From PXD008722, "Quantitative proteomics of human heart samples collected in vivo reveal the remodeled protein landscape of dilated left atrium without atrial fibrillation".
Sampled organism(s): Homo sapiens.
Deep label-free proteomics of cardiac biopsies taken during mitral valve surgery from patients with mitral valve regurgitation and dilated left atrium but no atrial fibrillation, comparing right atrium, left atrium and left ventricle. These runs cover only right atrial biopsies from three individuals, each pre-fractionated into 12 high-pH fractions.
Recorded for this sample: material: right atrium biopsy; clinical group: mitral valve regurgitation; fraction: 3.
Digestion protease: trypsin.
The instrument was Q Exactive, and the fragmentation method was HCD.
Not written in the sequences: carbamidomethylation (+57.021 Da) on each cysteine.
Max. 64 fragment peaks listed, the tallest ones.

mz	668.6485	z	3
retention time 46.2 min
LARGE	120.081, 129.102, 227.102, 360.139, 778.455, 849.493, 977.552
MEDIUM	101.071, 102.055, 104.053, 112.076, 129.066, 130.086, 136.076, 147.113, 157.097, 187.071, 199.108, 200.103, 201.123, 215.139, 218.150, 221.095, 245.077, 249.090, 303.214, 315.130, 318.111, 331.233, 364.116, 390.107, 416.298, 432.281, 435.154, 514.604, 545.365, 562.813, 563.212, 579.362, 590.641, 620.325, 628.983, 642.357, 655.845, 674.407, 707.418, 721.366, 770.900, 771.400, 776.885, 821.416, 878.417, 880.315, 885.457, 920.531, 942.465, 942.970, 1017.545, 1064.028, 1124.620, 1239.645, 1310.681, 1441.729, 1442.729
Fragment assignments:
- immonium Q, 101.071
- immonium M, 104.053
- immonium F, 120.081
- int. GA, 129.066
- y1-H2O, 129.102
- y1-NH3, 130.086
- immonium Y, 136.076
- y1, 147.113
- int. DA, 187.071
- int. AQ, 200.103
- a2, 221.095
- b2, 249.090
- y2, 303.214
- int. DAQ, 315.130
- int. MAD, 318.111
- b3, 364.116
- y3, 416.298
- b4, 435.154
- y10 2+, 562.813
- b5, 563.212
- y4, 579.362
- y11 2+, 620.325
- y12 2+, 655.845
- y5, 707.418
- y13 2+, 721.366
- y14-NH3 2+, 776.885
- y6, 778.455
- y7, 849.493
- b8, 880.315
- y8, 920.531
- y9, 977.552
- y10, 1124.620
- y11, 1239.645
- y12, 1310.681
- y13, 1441.729
- y13 isotope, 1442.729
Suggested sequence: M(ox)TDAQMADFGAAAQYLRK
Estimated probability: 0.99
Other contenders: none close
Elemental formula: C85H134N24O28S2 | Theoretical neutral mass: 2002.9241 Da | Precursor error: -0.2 ppm | Matched intensity: 63% | Backbone bonds with an ion: 16 of 17 | Protein: Myosin-6 (MYH6, P13533) | Position in protein: 1-18 | Taxon: Homo sapiens | Neutral mass: 2002.924 Da